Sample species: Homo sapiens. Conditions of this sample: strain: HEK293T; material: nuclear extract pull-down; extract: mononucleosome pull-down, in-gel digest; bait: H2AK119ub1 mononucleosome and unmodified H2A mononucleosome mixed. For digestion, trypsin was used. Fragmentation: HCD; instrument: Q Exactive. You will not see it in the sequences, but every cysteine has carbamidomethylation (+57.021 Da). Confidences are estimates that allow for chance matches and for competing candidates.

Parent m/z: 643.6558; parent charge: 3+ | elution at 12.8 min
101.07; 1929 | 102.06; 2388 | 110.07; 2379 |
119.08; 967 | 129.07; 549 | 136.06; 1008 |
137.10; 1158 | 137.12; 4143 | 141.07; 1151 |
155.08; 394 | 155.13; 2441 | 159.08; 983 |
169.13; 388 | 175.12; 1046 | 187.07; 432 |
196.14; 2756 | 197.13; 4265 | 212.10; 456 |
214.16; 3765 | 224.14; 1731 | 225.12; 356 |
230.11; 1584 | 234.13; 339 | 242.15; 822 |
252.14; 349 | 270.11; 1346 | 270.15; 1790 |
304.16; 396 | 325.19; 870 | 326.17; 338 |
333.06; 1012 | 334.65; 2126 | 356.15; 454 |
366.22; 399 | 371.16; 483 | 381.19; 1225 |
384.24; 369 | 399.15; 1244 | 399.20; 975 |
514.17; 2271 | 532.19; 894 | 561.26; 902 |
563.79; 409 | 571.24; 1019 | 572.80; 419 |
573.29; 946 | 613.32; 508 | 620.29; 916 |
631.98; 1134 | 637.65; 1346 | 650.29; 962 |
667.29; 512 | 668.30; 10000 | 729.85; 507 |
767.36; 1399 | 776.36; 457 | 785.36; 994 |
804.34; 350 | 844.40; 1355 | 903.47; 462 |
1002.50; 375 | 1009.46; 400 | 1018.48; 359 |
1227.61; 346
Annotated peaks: a1 = 101.07, immonium E = 102.06, immonium H = 110.07, y1-H2O = 137.12, internal-PG = 155.08, y1 = 155.13, internal-VP-CO = 169.13, internal-VP = 197.13, internal-TQ-H2O = 212.10, a2 = 214.16, b2-H2O = 224.14, b2-NH3 = 225.12, internal-TQ = 230.11, b2 = 242.15, y2-H2O = 252.14, internal-PGD = 270.11, y2 = 270.15, b3-H2O = 325.19, b3-NH3 = 326.17, y6++ = 334.65, y3-H2O = 381.19, internal-PGDE = 399.15, y3 = 399.20, internal-PGDED = 514.17, y5 = 571.24, b10-H2O++ = 572.80, b10-NH3++ = 573.29, y11-NH3++ = 620.29, precursor-H2O+++ = 637.65, y6-H2O = 650.29, y6 = 668.30, y13++ = 729.85, y7 = 767.36, y14-NH3++ = 785.36, y15++ = 844.40, y8 = 903.47, b9-NH3 = 1009.46, y9 = 1018.48
Proposed peptide: QLTQTTHTDK[+8.0142]VPGDEDK[+8.0142]
P(correct): 0.99
Alternative assignments: n/a
Calculated mass: 1927.9458 Da
Precursor error: -0.1 ppm
Explained intensity: 76%
Cleavages seen: 10 of 16
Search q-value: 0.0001
Measured neutral mass: 1927.946 Da